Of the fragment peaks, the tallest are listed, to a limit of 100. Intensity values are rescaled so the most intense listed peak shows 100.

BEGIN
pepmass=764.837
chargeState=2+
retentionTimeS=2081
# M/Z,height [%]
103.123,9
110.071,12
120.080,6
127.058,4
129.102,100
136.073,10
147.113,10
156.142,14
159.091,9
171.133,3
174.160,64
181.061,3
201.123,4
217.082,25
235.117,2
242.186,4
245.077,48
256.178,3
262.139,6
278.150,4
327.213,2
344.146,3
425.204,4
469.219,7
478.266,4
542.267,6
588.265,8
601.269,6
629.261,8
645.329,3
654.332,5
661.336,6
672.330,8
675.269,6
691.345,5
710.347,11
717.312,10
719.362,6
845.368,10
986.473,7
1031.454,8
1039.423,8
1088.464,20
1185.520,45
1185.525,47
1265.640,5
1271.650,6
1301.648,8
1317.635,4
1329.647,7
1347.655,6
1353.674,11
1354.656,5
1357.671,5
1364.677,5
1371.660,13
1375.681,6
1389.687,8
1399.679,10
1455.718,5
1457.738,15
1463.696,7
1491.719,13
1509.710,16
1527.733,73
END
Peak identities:
129.102  y(1)-H2O+
136.073  imm. Y
147.113  y(1)+
159.091  imm. W
217.082  a(2)+
245.077  b(2)+
262.139  y(2)+
344.146  b(3)+
425.204  y(3)+
469.219  internal PGWQ
588.265  y(4)+
717.312  y(5)+
845.368  y(6)+
1031.454  y(7)+
1088.464  y(8)+
1185.520  y(9)+
Sequence: DEVPGWQEYYDK, probability 0.99
PTMs: none
Calculated monoisotopic mass: 1527.6518 Da
Bond coverage: 10 of 11
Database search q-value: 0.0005
Precursor neutral mass: 1527.659 Da
Stretches of unproven order: D1-E2

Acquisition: Proteins were subjected to digestion with trypsin.